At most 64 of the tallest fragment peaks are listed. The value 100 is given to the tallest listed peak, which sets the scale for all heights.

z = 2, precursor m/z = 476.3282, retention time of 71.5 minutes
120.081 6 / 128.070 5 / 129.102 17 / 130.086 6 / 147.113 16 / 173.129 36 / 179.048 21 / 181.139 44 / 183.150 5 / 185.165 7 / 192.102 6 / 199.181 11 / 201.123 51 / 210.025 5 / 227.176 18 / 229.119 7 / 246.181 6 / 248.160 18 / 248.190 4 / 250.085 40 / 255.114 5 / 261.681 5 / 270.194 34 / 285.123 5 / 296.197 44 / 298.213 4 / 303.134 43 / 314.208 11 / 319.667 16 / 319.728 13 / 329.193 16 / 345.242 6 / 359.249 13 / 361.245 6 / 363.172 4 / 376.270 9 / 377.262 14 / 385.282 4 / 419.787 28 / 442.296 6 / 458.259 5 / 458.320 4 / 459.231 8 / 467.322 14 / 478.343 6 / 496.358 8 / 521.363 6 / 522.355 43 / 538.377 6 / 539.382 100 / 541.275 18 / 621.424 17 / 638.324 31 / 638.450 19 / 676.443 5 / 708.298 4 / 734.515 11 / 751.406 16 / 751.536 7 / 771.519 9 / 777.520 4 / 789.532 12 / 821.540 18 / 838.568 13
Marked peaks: {"181.14": "y1 +R[Label:13C(6)]", "539.38": "y4 +PVR[Label:13C(6)]", "270.19": "y4(2+)", "638.45": "y5 +V", "319.73": "y5(2+)", "751.54": "y6 +I", "376.27": "y6(2+)", "838.57": "y7 +S", "419.79": "y7(2+)", "201.12": "b2 +LS", "314.21": "b3 +I", "771.52": "b7", "522.36": "y4-17", "261.68": "y4-17(2+)", "621.42": "y5-17", "734.52": "y6-17", "821.54": "y7-17", "296.20": "b3-18", "377.26": "b7-18(2+)", "173.13": "a2", "467.32": "prec-18(2+)", "359.25": "internal PVR[Label:13C(6)]", "458.32": "internal VPVR[Label:13C(6)]"}
Sequences that fit:
1. LSIVPVR[Label:13C(6)]R[Label:13C(6)] - very strong
Mods: a heavy SILAC label on R7 and a heavy SILAC label on R8
Formula: C30[13C]12H78N14O10
Error: -1.0 ppm
Protein match: Small ribosomal subunit protein uS5 (RPS2, P15880)
Taxon: Homo sapiens
Observed mass: 950.642 Da

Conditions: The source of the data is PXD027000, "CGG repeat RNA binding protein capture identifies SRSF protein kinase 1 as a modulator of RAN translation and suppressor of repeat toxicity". The sample analysed here came from Homo sapiens. The sample: strain: HEK293T; material: cells; extract: FLAG pull-down of PP7-tagged RNA. The protease used was trypsin. Fragment spectra were generated by HCD and measured on Orbitrap Fusion.